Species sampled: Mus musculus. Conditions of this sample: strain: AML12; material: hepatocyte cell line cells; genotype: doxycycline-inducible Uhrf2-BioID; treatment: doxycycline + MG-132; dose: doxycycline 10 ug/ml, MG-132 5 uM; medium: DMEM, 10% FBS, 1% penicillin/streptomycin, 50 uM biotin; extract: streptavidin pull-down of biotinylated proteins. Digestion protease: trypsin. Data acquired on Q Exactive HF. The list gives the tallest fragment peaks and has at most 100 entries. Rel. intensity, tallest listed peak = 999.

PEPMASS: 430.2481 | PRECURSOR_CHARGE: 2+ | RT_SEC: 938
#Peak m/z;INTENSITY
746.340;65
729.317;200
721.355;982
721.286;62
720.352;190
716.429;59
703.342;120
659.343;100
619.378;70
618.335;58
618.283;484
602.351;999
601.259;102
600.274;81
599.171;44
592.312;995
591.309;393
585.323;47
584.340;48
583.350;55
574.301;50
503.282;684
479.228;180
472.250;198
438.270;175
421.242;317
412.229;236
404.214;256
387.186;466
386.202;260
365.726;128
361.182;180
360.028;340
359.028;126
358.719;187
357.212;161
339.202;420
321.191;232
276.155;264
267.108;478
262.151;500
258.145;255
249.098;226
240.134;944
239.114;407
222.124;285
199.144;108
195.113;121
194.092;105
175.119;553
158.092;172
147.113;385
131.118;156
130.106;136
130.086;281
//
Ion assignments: y_5 (602.351) | b_2-H2O (240.134) | y_4 (503.282) | y_3-NH3 (387.186) | b_3-H2O (339.202) | y_1 (147.113) | p-H2O 2+ (421.242) | y_1-NH3 (130.086) | y_2 (276.155) | y_3-H2O (386.202) | y_3 (404.214) | b_2 (258.145) | b_4-H2O (438.270) | b_3 (357.212) | y_6 2+ (365.726) | internal VV (199.144) | b_5 (584.340) | y_5-NH3 (585.323)
Best candidate: EKVVQEK
Match probability: 99%
Chemical formula: C37H66N10O13
Explained intensity: 41%
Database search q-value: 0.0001
Protein: Nuclear mitotic apparatus protein 1 (Numa1, E9Q7G0)
Taxon: Mus musculus
Order not fixed by the main ion series: none